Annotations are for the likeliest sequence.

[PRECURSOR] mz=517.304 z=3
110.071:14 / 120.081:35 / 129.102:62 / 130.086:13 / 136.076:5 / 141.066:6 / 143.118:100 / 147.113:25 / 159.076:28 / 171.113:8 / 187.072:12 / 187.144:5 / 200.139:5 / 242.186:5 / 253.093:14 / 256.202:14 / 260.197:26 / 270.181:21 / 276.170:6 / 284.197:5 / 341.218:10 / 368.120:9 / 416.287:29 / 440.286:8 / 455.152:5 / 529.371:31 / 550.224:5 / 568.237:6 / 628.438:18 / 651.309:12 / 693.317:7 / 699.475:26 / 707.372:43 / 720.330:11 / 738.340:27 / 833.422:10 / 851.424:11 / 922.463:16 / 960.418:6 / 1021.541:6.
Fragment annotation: y1 +K 147.11, y2 +I 260.20, y4 +GV 416.29, y5 +I 529.37, y6 +V 628.44, y7 +A 699.48, b1 +[+57.0215]-I 171.11, b2 +L 284.20, b5 +DHD 651.31, b6 +S 738.34, b7 +I 851.42, b8 +A 922.46, y1-H2O 129.10, y1-NH3 130.09, y2-H2O 242.19, b6-H2O 720.33, b7-H2O 833.42, a1 143.12, a2 256.20, DH internal 253.09, VIG internal 270.18, AVIG internal 341.22, DHD internal 368.12, DHDS internal 455.15, H immonium 110.07
Candidates:
1) [+57.0215]-ILDHDSIAVIGVIK - very likely, 85%
Elemental formula: C70H120N18O21 | Share of listed intensity explained: 74% | Bonds covered: 10 of 13 | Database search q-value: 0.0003 | Species: Helicobacter pylori | Precursor neutral mass: 1548.890 Da

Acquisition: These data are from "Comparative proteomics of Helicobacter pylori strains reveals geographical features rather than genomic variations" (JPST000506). Conditions of this sample: organism: Helicobacter pylori. Proteins were subjected to digestion with trypsin.